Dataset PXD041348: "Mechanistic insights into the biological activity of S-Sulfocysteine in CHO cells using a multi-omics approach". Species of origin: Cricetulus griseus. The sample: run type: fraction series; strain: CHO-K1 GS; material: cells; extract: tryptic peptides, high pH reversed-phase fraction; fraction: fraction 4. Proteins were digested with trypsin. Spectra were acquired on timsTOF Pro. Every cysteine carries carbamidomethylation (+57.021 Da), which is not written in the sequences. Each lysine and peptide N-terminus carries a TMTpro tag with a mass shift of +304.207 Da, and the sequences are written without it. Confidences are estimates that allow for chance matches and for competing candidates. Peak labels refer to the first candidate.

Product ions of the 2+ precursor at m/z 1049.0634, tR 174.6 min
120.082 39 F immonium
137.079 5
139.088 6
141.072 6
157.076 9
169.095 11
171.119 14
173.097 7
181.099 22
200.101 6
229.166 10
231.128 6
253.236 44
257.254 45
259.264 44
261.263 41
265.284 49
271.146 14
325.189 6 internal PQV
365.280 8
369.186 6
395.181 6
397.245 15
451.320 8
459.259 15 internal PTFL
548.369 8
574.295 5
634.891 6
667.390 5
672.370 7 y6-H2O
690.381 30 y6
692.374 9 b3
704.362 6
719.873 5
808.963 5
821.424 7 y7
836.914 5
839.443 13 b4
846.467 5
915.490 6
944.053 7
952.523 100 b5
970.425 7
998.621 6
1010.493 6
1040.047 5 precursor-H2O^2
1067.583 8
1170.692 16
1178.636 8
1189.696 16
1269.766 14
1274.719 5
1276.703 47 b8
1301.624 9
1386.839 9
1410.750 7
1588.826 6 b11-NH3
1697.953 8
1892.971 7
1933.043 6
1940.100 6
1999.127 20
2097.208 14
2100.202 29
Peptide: CVQFLPQVMPTFLNV (confidence 70%)
Measured neutral mass: 2096.112 Da